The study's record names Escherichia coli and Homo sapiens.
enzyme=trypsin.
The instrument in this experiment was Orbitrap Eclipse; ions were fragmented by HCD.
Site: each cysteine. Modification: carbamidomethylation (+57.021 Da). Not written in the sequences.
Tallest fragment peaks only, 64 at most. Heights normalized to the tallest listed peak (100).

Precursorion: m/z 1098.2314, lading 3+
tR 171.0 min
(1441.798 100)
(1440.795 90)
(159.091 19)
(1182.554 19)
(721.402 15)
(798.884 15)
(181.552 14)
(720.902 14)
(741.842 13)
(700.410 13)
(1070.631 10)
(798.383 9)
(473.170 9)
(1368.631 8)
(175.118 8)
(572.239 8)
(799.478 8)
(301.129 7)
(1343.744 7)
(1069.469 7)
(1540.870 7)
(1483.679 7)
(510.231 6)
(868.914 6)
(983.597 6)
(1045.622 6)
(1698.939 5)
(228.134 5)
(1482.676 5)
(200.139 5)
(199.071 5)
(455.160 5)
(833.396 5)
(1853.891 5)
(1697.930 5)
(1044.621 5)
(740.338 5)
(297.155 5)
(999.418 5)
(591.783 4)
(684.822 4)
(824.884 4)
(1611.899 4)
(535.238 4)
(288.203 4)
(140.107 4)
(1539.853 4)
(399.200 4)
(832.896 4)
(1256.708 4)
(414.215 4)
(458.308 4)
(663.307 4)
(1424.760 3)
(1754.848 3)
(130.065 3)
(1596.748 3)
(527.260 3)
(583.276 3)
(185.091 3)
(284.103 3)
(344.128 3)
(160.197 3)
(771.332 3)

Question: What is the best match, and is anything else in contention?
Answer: TGPFAEHSNQLWNISAVPSWSK[Propionyl]VNQGLIR
Confidence: 90%

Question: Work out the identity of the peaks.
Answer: 159.091 immonium W, 175.118 y1, 185.091 internal PS, 228.134 a3, 288.203 y2, 301.129 internal WN, 399.200 internal VNQG, 414.215 internal LWN, 458.308 y4, 535.238 b10(2+), 591.783 b11(2+), 684.822 b12(2+), 700.410 y6, 720.902 y12(2+), 721.402 y12(2+) M+1, 740.338 b7, 741.842 b13(2+), 798.383 b14(2+), 798.884 b14(2+) M+1, 799.478 y7, 832.896 b15-18(2+), 833.396 b15-18(2+) M+1, 983.597 y8, 1069.469 b10, 1070.631 y9, 1182.554 b11, 1256.708 y10, 1343.744 y11, 1368.631 b12, 1440.795 y12, 1441.798 y12 M+1, 1482.676 b13, 1483.679 b13 M+1, 1539.853 y13, 1697.930 y15, 1698.939 y15 M+1

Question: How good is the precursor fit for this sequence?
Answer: Calc. m/z 1098.2336, error -2.0 ppm.

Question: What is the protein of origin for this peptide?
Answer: Serine/threonine-protein phosphatase 2A activator (PTPA, Q15257, Homo sapiens), residues 300 to 328.